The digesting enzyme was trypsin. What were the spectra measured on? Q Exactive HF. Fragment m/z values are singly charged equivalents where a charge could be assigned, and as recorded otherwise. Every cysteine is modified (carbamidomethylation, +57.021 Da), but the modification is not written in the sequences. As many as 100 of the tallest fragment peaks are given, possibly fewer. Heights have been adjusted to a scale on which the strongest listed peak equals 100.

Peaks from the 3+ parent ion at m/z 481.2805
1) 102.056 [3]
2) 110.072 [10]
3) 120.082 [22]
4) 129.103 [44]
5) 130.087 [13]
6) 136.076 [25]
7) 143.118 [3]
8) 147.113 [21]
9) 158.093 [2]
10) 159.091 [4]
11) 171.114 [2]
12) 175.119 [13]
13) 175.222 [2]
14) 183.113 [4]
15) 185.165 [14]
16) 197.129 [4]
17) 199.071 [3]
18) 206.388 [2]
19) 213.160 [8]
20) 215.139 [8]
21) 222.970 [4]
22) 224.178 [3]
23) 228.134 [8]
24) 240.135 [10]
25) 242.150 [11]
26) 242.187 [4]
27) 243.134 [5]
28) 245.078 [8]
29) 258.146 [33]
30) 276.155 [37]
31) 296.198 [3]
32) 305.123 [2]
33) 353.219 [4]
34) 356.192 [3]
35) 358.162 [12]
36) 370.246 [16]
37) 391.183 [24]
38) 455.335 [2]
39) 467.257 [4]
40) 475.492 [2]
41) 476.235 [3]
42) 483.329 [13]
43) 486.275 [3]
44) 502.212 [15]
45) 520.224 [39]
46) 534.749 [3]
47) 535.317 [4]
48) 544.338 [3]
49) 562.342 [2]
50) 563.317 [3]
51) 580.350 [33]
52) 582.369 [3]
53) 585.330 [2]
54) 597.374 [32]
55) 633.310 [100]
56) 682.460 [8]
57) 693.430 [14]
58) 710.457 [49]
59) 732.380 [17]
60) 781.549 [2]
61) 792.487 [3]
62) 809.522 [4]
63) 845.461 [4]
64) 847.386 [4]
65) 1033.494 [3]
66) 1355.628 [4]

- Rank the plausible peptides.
  1) KLQINLVIEDEK | very strong

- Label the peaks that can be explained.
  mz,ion
633.310,y5
710.457,b6
129.103,y1-H2O
520.224,y4
276.155,y2
258.146,y2-H2O
580.350,b5-NH3
597.374,b5
391.183,y3
147.113,y1
732.380,y6
370.246,b3
502.212,y4-H2O
693.430,b6-NH3
185.165,internal LV-CO
130.087,y1-NH3
483.329,b4
358.162,internal IED
242.150,internal LQ
215.139,internal IE-CO
213.160,internal LV
228.134,internal IN
682.460,a6
245.078,internal ED
243.134,internal IE
845.461,y7
242.187,b2
809.522,b7
353.219,b3-NH3
356.192,internal QIN
224.178,b2-H2O
102.056,imm E
455.335,a4

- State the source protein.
  Elongation factor 1-beta (BJF96_g4821, A0A2J8CWZ0), residues 190 to 201.

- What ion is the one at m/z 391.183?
  m/z 391.183 is due to y3, that is, the last 3 residues (DEK), charge 1+.

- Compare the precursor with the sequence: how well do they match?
  With a calculated m/z of 481.2802, the error comes to +0.6 ppm.